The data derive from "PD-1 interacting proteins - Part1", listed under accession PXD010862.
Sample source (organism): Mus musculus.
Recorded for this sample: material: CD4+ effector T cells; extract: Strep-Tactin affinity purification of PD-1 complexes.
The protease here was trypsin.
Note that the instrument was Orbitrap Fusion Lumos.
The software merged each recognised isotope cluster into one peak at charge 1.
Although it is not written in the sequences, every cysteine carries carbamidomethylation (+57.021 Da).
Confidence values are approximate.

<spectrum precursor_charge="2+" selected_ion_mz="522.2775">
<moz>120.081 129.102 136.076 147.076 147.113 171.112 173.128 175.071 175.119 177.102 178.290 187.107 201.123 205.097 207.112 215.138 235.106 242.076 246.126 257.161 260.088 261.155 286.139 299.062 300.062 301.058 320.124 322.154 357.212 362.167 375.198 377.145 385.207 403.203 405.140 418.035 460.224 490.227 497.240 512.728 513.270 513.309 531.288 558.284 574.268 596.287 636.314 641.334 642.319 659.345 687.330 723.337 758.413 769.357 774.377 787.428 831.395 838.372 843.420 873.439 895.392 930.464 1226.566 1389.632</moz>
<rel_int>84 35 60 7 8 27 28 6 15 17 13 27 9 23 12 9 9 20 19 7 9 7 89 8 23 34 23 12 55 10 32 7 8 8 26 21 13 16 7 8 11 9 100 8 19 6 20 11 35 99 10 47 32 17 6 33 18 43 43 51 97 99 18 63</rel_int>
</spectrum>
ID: LGDVQGVNNK
Probability: 99%
Next best: none found
PTMs: none
Molecular formula: C43H74N14O16
Explained intensity: 39%
Bond coverage: 8 of 9
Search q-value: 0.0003
Annotation: 129.102 y1-H2O; 147.113 y1; 171.112 b2; 261.155 y2; 286.139 b3; 357.212 a4; 375.198 y3; 385.207 b4; 513.270 b5; 531.288 y5; 642.319 y6-NH3; 659.345 y6; 758.413 y7; 873.439 y8; 930.464 y9